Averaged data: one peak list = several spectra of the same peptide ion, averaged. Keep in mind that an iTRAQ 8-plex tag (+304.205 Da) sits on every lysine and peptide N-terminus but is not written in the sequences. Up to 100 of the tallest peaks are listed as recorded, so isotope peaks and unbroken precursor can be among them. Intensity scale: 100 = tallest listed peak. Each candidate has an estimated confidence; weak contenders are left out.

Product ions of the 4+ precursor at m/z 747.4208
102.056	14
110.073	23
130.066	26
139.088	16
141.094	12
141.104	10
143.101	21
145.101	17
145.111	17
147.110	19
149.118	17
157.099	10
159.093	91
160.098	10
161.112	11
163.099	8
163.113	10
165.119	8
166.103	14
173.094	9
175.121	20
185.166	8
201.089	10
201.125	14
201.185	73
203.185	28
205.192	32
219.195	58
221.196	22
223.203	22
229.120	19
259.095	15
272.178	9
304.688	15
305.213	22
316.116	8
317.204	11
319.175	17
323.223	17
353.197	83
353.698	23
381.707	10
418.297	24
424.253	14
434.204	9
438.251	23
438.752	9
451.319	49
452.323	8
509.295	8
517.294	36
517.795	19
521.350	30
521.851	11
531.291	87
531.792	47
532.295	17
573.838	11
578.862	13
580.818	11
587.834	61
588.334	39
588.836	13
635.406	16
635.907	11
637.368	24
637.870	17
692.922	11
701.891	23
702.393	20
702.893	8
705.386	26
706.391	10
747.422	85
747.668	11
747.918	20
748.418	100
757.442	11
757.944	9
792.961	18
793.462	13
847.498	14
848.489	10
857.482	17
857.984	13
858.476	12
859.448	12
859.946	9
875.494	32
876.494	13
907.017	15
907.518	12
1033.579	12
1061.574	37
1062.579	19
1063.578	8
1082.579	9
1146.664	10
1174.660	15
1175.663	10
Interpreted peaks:
102.056: Imm-E
159.093: Imm-W
160.098: Imm-W M+1
173.094: internal-EA-CO
201.089: internal-EA
201.125: internal-VE-CO
229.120: internal-VE
305.213: cleaved tag
316.116: internal-AED
353.197: b3++
353.698: b3++ M+1
381.707: b4++
438.251: b5++
438.752: b5++ M+1
451.319: y1
452.323: y1 M+1
521.350: y4++
521.851: y4++ M+1
531.291: b6++
531.792: b6++ M+1
532.295: b6++ M+2
578.862: y5++
587.834: b7++
588.334: b7++ M+1
588.836: b7++ M+2
635.406: y6++
635.907: y6++ M+1
637.368: b8++
637.870: b8++ M+1
692.922: y7++
701.891: b9++
702.393: b9++ M+1
702.893: b9++ M+2
705.386: b3
706.391: b3 M+1
747.422: parent++++
747.668: parent++++ M+1
747.918: parent++++ M+2
757.442: y8++
757.944: y8++ M+1
792.961: y9++
793.462: y9++ M+1
847.498: a5
848.489: a5 M+1
857.482: y10++
857.984: y10++ M+1
858.476: y10++ M+2
859.448: b12++
859.946: b12++ M+1
875.494: b5
876.494: b5 M+1
907.017: y11++
907.518: y11++ M+1
1033.579: a6
1061.574: b6
1062.579: b6 M+1
1063.578: b6 M+2
1146.664: a7
1174.660: b7
1175.663: b7 M+1
Possible peptides: {"REN(deam)GLWIVEAEDIDTGKK": 0.99}
PTMs: deamidation on N3; Chemical formula: C111[13C]21H216N33[15N]3O41; Theoretical neutral mass: 2985.6539 Da; Cleavages seen: 13 of 17; Source protein: Aerobic glycerol-3-phosphate dehydrogenase (glpD, P13035); Location: 177-194; Stretches of unproven order: R1-N3, T15-K17

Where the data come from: Sample origin: Escherichia coli. Fragmentation was carried out by HCD.